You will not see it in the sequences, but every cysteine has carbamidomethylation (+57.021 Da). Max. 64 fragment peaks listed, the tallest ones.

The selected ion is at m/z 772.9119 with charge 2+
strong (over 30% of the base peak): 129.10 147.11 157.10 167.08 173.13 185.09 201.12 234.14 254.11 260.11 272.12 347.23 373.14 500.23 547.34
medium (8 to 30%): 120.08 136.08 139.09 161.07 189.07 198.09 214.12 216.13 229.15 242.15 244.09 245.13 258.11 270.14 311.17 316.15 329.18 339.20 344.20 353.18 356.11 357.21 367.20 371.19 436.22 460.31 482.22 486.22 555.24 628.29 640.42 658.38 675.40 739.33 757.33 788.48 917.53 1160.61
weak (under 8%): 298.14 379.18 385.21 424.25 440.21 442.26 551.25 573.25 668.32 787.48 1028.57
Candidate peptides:
- PSSLDQEIQSLLSK (confidence 99%)
Modifications: none; Molecular formula: C66H113N17O25; Bond coverage: 12 of 13; Observed mass: 1543.809 Da
Matched peaks: 129.10: y1-18, 147.11: y1, 157.10: a2, 167.08: b2-18, 173.13: int. SL-28, 185.09: b2, 201.12: int. SL, 216.13: y2-18, 234.14: y2, 242.15: int. IQ, 244.09: int. DQ, 254.11: b3-18, 258.11: int. QE, 272.12: b3, 298.14: int. SLD-18, 311.17: int. IQS-18, 316.15: int. SLD, 329.18: int. IQS, 347.23: y3, 353.18: int. QEI-18, 357.21: a4, 367.20: b4-18, 371.19: int. QEI, 373.14: int. DQE, 385.21: b4, 442.26: int. IQSL, 460.31: y4, 482.22: b5-18, 486.22: int. LDQE, 500.23: b5, 547.34: y5, 628.29: b6, 658.38: y6-17, 675.40: y6, 739.33: b7-18, 757.33: b7, 788.48: y7, 917.53: y8, 1028.57: y9-17, 1160.61: y10

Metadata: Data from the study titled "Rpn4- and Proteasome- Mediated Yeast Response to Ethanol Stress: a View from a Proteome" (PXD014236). Organism: Saccharomyces cerevisiae. Conditions of this sample: medium: YPD. Proteolytic enzyme: trypsin. Instrument = Q Exactive HF.